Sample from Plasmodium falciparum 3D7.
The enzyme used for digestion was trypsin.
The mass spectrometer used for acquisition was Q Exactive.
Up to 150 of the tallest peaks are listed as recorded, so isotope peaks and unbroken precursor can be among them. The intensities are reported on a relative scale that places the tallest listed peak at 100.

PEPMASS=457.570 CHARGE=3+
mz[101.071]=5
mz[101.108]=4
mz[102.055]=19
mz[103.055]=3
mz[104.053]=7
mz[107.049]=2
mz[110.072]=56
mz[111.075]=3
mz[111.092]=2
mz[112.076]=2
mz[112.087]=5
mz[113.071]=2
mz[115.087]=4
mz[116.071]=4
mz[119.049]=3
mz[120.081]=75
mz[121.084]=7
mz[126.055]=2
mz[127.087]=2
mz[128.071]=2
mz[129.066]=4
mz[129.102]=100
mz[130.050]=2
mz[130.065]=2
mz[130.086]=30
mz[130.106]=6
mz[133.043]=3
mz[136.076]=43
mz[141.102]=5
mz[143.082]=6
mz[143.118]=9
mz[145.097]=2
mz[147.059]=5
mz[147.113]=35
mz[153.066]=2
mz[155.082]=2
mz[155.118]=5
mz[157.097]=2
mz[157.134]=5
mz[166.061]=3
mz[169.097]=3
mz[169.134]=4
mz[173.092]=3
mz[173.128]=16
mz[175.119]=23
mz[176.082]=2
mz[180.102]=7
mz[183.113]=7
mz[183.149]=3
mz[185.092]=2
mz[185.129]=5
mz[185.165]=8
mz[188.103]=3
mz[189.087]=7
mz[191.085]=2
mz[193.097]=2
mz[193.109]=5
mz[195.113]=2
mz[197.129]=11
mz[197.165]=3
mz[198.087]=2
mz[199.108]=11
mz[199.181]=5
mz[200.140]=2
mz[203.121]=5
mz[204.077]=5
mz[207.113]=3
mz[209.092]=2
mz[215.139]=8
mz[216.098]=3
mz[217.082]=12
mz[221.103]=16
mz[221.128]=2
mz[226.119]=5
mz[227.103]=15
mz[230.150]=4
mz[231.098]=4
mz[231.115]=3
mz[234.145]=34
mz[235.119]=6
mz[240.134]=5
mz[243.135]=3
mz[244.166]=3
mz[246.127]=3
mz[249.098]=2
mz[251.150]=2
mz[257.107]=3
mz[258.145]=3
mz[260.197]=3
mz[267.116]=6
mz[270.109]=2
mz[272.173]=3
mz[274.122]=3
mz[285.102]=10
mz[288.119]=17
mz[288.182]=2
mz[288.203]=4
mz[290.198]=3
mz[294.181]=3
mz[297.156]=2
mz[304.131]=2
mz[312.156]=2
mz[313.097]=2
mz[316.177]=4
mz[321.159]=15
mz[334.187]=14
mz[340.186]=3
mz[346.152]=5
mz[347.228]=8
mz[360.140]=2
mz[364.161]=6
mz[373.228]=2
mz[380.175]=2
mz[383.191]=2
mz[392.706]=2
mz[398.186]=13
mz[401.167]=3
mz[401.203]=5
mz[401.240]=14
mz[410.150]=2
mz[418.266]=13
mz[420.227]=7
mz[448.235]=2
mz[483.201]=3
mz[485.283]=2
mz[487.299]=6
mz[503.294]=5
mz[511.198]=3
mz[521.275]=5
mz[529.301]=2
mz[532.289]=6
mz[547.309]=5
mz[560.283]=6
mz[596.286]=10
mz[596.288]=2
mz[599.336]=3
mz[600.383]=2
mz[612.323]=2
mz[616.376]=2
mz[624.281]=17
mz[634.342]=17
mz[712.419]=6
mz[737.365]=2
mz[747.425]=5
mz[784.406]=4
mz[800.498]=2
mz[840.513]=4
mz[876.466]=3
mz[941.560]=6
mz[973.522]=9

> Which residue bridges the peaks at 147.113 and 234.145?
The residue mass of serine (S) is 87.032, which matches the gap of 87.032.

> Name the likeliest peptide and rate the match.
LM[+15.9949]HPEISEALSK
Match confidence: 98%

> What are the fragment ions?
  101.108 immonium K
  102.055 immonium E
  104.053 immonium M
  110.072 immonium H
  111.075 immonium H iso1
  129.102 y1-H2O
  130.086 y1-NH3
  147.113 y1
  197.129 b2-CH4SO
  234.145 y2
  270.109 SEA-H2O internal
  288.119 SEA internal
  334.187 b3-CH4SO
  340.186 PEI internal
  346.152 HPE-H2O internal
  347.228 y3
  364.161 HPE internal
  380.175 b3-H2O
  398.186 b3
  401.203 ISEA internal
  401.240 y4-NH3
  418.266 y4
  511.198 M[+15.9949]HPE internal
  529.301 y5-H2O
  547.309 y5
  560.283 b10-H2O²⁺
  596.286 a5
  624.281 b5
  634.342 y6
  737.365 b6
  747.425 y7
  876.466 y8
  973.522 y9

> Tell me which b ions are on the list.
b3, b5 and b6.

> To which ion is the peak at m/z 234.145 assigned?
m/z 234.145 is labelled y2, which refers to the last 2 residues (SK), charge 1+.

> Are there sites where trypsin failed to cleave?
No, none.